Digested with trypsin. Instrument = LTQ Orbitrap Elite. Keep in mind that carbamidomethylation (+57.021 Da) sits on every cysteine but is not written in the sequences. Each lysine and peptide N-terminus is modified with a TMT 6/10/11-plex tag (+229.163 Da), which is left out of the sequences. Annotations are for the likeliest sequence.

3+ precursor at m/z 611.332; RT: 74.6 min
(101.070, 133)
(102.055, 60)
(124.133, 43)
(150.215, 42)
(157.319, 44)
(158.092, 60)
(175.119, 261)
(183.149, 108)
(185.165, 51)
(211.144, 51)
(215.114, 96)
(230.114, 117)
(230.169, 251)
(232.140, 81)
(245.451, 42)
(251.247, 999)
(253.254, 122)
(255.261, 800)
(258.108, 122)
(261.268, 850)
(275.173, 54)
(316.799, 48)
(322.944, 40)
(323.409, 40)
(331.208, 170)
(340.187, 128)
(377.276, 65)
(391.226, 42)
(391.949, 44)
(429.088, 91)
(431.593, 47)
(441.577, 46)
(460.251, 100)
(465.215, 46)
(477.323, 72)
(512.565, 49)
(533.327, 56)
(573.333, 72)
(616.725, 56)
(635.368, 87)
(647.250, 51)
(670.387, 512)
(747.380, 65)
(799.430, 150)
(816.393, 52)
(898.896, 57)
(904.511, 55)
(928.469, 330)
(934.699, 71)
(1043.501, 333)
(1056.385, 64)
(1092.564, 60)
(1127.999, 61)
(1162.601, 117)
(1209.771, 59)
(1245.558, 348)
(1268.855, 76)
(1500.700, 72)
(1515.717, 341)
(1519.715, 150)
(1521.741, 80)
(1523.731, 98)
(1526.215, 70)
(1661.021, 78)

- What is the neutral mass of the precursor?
  Taking the proton mass 1.00728 off the m/z and then multiplying by 3 gives 1830.974 Da.

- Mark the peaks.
  175.119 is y1, 232.140 is y2, 331.208 is y3, 460.251 is y4, 573.333 is y5, 670.387 is y6, 799.430 is y7, 928.469 is y8, 1043.501 is y9, 1245.558 is y11, 904.511 is b4, 1162.601 is b6, 158.092 is y1-NH3, 215.114 is y2-NH3, 340.187 is internal EPI, 102.055 is imm. E, 230.169 is tag ion

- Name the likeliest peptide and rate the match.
  KSDDEEPIEVGR
Reliability: 0.99

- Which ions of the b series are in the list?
  b4 and b6.

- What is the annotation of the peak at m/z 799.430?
  That's y7 at m/z 799.430, in other words the last 7 residues (EPIEVGR), charge 1+.

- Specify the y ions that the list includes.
  y1, y2, y3, y4, y5, y6, y7, y8, y9 and y11.

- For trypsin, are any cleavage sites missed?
  1 missed, following K1.